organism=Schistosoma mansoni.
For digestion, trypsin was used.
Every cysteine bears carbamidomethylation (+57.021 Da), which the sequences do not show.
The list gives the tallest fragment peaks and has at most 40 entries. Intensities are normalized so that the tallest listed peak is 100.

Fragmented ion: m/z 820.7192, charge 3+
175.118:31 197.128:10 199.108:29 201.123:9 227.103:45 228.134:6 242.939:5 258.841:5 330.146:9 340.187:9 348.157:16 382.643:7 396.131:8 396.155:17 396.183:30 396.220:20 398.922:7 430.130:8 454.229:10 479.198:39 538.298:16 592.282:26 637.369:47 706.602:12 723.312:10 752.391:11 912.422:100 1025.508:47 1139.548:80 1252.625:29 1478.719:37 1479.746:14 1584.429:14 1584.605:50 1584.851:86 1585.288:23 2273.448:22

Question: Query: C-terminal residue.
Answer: Arginine [R].

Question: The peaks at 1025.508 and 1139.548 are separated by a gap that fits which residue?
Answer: The distance between the peaks is 114.040, which fits the residue mass of asparagine (N), 114.043.

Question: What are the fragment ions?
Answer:
175.118 → y1
197.128 → int(VP)
199.108 → int(PE-CO)
201.123 → int(SL)
227.103 → int(PE)
228.134 → int(IN)
330.146 → b3-H2O
340.187 → int(PEI)
348.157 → b3
454.229 → int(PEIN)
479.198 → b4
538.298 → y4
592.282 → b5
637.369 → y5
723.312 → b6
752.391 → y6
912.422 → y7
1025.508 → y8
1139.548 → y9
1252.625 → y10
1478.719 → y12

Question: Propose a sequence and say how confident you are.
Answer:
1. PSYMIMCVPEINLCDVSLYR (prob. 99%)

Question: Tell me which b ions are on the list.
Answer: b3, b4, b5 and b6.

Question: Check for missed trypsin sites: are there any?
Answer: No, none.

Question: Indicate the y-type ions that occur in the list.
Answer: y1, y4, y5, y6, y7, y8, y9, y10 and y12.